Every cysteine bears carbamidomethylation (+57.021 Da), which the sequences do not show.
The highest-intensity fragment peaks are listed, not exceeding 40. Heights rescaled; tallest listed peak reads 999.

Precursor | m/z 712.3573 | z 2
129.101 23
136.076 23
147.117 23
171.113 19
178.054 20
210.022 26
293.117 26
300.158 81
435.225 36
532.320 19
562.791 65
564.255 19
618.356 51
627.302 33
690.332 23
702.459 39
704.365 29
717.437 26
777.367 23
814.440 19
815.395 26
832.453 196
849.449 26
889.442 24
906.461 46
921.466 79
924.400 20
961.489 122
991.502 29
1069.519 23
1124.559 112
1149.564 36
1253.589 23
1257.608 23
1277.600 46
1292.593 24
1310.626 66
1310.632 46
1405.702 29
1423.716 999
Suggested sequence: LGEYEDVSRVEK
Confidence: near certain, 99%
Elemental formula: C61H98N16O23
Bonds covered: 8 of 11
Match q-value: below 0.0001
From protein: Tubulin-folding cofactor B (TBCB, Q99426)
Protein positions: 95-106
Organism: Homo sapiens
Observed mass: 1422.700 Da
Assigned peaks:
129.101 23 y1-H2O
136.076 23 imm(Y)
147.117 23 ?
171.113 19 b2
178.054 20 ?
210.022 26 ?
293.117 26 ?
300.158 81 b3
435.225 36 ?
532.320 19 ?
562.791 65 y9²⁺
564.255 19 ?
618.356 51 y5
627.302 33 y10²⁺
690.332 23 ?
702.459 39 ?
704.365 29 ?
717.437 26 y6
777.367 23 ?
814.440 19 y7-H2O
815.395 26 ?
832.453 196 y7
849.449 26 ?
889.442 24 ?
906.461 46 ?
921.466 79 ?
924.400 20 ?
961.489 122 y8
991.502 29 ?
1069.519 23 ?
1124.559 112 y9
1149.564 36 ?
1253.589 23 y10
1257.608 23 ?
1277.600 46 b11
1292.593 24 y11-H2O
1310.626 66 y11
1310.632 46 ?
1405.702 29 ?
1423.716 999 p

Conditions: Species in the dataset: Homo sapiens and Trypanosoma cruzi cruzi. Digestion: trypsin. Recorded on TripleTOF 6600.